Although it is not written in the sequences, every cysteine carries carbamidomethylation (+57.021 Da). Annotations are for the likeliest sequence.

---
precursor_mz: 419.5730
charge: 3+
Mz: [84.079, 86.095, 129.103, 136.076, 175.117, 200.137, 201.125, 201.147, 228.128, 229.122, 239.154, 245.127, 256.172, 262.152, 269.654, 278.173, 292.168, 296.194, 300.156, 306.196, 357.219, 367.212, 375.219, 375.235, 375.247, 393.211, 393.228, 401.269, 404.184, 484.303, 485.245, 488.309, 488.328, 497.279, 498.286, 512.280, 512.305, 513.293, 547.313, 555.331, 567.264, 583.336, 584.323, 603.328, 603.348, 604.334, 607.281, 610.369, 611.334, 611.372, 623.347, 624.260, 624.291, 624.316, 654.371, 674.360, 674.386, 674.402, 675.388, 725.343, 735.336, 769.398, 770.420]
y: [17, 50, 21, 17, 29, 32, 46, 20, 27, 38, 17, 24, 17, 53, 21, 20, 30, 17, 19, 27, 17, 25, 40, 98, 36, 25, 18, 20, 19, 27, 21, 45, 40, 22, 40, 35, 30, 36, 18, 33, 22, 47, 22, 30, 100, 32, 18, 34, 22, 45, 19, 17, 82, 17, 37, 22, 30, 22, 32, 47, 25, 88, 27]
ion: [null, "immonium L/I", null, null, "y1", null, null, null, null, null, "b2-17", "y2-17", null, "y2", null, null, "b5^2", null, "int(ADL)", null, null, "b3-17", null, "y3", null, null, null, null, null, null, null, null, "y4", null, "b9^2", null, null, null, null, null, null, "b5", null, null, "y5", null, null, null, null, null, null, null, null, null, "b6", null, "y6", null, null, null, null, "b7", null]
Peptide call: VRQQAADLISR (near certain, 99%)
Modifications: none
Molecular formula: C52H93N19O17
Backbone bonds with an ion: 6 of 10
Source protein: Splicing factor 3B subunit 1 (SF3B1, O75533)
Taxon: Homo sapiens
Order not fixed by the main ion series: V1-A5

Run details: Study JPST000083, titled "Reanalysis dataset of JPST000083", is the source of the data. Species of origin: Homo sapiens. Sample details: strain: 414C2 induced pluripotent stem cell line; material: cells. The peptides result from digestion with trypsin. Mass spectrometer: TripleTOF 5600.